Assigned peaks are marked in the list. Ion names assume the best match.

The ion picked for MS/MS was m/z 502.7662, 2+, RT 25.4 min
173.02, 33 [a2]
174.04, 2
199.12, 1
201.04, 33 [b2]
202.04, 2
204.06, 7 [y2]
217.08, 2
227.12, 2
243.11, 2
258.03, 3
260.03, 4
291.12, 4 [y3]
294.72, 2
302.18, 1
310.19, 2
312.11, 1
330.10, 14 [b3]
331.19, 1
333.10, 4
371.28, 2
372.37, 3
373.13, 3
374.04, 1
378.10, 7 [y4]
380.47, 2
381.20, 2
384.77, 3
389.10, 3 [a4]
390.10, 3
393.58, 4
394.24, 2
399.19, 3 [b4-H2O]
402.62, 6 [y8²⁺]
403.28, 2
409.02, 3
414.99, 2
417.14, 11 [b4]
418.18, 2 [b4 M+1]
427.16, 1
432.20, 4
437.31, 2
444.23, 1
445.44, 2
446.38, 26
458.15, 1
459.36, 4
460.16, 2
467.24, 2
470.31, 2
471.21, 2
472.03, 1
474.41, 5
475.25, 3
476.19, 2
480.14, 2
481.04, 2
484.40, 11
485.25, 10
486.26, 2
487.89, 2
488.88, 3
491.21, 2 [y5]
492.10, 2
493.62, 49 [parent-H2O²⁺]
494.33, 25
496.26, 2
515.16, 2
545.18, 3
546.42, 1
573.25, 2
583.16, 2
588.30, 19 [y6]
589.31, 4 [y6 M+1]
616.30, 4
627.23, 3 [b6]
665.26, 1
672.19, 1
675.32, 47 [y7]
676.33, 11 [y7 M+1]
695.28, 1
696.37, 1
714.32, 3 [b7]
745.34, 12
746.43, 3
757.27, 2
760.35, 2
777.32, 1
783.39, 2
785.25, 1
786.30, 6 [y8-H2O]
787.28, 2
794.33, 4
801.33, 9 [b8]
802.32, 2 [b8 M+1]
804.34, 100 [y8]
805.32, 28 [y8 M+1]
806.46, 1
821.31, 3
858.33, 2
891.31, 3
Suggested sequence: SLESPLSSGK - 0.99
Elemental formula: C42H73N11O17
Monoisotopic mass: 1003.5186 Da
Error: -0.7 ppm
Share of listed intensity explained: 63%
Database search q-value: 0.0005
Observed mass: 1003.518 Da
Residues the ladder does not order: S1-L2, G9-K10

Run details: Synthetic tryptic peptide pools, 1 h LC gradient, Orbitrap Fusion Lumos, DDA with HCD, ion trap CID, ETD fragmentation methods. The experiment used CID for fragmentation. MS2 resolution: low (0.5 m/z tolerance). Origin: chemical peptide synthesis.